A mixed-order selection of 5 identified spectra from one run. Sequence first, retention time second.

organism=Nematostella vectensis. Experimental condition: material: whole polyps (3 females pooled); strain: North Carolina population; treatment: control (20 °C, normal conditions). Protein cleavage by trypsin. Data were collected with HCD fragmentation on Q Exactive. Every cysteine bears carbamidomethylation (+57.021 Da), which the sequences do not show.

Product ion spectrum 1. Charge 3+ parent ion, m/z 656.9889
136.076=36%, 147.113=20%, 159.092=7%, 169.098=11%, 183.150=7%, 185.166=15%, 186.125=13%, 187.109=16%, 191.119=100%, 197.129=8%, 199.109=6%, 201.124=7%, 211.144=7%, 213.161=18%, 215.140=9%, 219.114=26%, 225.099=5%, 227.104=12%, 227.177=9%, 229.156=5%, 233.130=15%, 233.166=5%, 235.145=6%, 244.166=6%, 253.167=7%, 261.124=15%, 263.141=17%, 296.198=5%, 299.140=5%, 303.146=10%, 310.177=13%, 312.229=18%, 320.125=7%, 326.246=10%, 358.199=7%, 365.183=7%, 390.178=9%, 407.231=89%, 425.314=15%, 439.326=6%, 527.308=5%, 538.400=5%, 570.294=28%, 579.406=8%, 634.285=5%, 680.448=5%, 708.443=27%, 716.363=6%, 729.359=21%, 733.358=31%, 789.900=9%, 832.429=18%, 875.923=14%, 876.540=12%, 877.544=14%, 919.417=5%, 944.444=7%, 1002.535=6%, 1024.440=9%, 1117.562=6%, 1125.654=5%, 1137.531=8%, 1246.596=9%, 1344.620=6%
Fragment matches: 136.076 [imm(Y)]; 147.113 [y1]; 185.166 [internal LV-CO]; 186.125 [internal GK]; 191.119 [a2]; 213.161 [internal LV]; 219.114 [b2]; 233.130 [internal YP-CO]; 235.145 [internal VY-CO]; 261.124 [internal YP]; 263.141 [internal VY]; 310.177 [y2]; 320.125 [internal FGD]; 407.231 [y3]; 570.294 [y4]; 716.363 [y12(2+)]; 733.358 [y5]; 789.900 [y13(2+)]; 832.429 [y6]; 875.923 [y15(2+)]; 1002.535 [y8]; 1024.440 [b10]; 1117.562 [y9]; 1137.531 [b11]; 1246.596 [y10]
Best hit: AFGDFGKEDGLVYYPYK (prob. 99%)
Elution time: 104.0 minutes

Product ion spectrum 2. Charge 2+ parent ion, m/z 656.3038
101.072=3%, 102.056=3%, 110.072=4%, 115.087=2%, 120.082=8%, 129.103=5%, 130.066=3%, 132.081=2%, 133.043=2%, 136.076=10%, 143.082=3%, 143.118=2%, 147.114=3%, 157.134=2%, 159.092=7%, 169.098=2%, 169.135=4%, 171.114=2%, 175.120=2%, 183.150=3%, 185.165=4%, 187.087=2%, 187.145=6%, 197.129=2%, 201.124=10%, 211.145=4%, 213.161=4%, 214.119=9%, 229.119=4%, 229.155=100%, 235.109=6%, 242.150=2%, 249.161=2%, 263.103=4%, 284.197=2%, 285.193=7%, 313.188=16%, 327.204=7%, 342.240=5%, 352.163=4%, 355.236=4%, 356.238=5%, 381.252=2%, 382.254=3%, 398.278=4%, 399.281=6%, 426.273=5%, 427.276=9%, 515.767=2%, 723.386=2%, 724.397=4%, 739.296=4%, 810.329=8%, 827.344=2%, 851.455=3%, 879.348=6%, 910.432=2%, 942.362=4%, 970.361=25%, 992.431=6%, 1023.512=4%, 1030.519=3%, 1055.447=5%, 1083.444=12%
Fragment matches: 102.056 [imm(E)]; 110.072 [imm(H)]; 133.043 [imm(C(cam))]; 201.124 [a2]; 211.145 [y2-H2O]; 229.119 [b2]; 229.155 [y2]; 342.240 [y3]; 739.296 [b6]; 810.329 [b7]; 942.362 [a8]; 970.361 [b8]; 1055.447 [a9]; 1083.444 [b9]
Best hit: DLEEDHACIPL (prob. 99%)
Elution time: 97.3 minutes

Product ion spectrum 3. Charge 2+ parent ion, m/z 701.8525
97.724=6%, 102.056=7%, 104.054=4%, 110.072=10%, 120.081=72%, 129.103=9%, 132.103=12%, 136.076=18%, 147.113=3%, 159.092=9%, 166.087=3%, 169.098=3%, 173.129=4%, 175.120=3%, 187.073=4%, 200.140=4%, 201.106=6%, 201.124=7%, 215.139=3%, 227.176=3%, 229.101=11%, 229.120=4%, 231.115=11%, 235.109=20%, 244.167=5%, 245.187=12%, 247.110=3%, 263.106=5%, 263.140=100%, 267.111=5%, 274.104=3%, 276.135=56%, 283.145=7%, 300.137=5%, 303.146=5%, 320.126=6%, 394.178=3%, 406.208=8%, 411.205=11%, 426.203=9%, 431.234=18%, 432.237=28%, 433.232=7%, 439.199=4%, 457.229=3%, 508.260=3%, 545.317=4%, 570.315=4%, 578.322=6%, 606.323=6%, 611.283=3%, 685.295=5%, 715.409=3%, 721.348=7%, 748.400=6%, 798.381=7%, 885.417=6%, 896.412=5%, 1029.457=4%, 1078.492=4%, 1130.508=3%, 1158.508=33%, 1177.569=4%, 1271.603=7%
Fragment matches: 102.056 [imm(E)]; 110.072 [imm(H)]; 120.081 [imm(F)]; 132.103 [y1]; 227.176 [y2-H2O]; 235.109 [a2]; 245.187 [y2]; 263.106 [b2]; 274.104 [internal SGE]; 320.126 [b3]; 685.295 [b6]; 798.381 [b7]; 885.417 [b8]; 1029.457 [b10]; 1158.508 [b11]; 1271.603 [b12]
Best hit: DFGVEHLSSGELL (prob. 99%)
Elution time: 116.3 minutes

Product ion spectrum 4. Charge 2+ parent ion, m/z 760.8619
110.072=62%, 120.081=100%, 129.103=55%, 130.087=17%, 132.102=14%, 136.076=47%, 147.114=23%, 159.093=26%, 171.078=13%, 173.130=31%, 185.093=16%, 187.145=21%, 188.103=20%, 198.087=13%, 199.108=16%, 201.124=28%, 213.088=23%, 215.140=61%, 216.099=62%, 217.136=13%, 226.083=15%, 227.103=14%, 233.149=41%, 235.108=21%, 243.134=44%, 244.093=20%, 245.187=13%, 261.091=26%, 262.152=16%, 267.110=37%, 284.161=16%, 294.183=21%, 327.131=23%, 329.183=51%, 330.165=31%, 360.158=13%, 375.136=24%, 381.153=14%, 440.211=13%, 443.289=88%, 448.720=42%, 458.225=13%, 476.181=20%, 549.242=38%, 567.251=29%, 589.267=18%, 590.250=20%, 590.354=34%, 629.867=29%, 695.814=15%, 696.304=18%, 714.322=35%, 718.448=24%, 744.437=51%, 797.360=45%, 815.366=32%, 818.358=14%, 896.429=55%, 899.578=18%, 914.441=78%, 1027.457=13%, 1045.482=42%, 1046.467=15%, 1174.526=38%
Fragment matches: 110.072 [imm(H)]; 120.081 [imm(F)]; 132.102 [y1]; 173.130 [internal TV-CO]; 188.103 [internal NT-CO]; 198.087 [internal NT-H2O]; 201.124 [internal TV]; 215.140 [y2-H2O]; 216.099 [internal NT]; 226.083 [internal EN-H2O]; 233.149 [y2]; 244.093 [internal EN]; 261.091 [internal ME]; 267.110 [b2]; 329.183 [y3-H2O]; 330.165 [y3-NH3]; 360.158 [internal VME]; 375.136 [internal MEN]; 381.153 [b3]; 448.720 [b8-H2O(2+)]; 458.225 [y4-H2O]; 476.181 [internal MENT]; 549.242 [b5-H2O]; 567.251 [b5]; 589.267 [y5-H2O]; 590.250 [y5-NH3]; 696.304 [b6-H2O]; 714.322 [b6]; 797.360 [b7-H2O]; 815.366 [b7]; 896.429 [b8-H2O]; 914.441 [b8]; 1027.457 [b9-H2O]; 1045.482 [b9]; 1174.526 [b10]
Best hit: HENSVFTVMENTL (prob. 99%)
Elution time: 115.4 minutes

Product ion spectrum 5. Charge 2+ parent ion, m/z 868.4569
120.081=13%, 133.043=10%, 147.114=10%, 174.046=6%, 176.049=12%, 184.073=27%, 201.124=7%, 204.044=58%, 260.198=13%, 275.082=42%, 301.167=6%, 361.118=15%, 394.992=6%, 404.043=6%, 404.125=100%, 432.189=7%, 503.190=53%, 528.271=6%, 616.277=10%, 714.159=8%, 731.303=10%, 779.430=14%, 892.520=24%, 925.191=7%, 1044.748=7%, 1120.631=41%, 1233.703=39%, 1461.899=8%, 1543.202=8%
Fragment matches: 133.043 [imm(C(cam))]; 147.114 [y1]; 176.049 [a1]; 204.044 [b1]; 260.198 [y2]; 275.082 [b2]; 404.125 [b3]; 503.190 [b4]; 616.277 [b5]; 731.303 [b6]; 779.430 [y6]; 892.520 [y7]; 1120.631 [y9]; 1233.703 [y10]
Best hit: [Carbamyl]-CAEVLDILENYLLK (prob. 90%)
Elution time: 181.8 minutes